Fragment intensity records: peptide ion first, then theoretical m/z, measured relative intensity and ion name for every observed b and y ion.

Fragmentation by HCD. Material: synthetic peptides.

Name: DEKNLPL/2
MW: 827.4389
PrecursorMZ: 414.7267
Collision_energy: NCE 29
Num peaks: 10
132.102 20 y1
229.155 999 y2
245.077 60 b2
342.239 30 y3
349.179 50 b6++
373.172 70 b3
487.215 160 b4
584.377 110 y5
600.299 549 b5
697.352 10 b6

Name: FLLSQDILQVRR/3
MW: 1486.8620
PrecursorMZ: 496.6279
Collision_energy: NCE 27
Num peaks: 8
175.119 10 y1
261.160 140 b2
392.761 50 y6++
450.275 20 y7++
514.304 40 y8++
557.820 330 y9++
614.362 999 y10++
670.904 120 y11++

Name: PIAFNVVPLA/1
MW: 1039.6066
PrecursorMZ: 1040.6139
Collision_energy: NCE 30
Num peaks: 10
203.139 10 y2
211.144 170 b2
282.181 410 b3
300.192 140 y3
399.260 50 y4
429.250 250 b4
543.293 430 b5
642.361 999 b6
741.429 290 b7
838.482 20 b8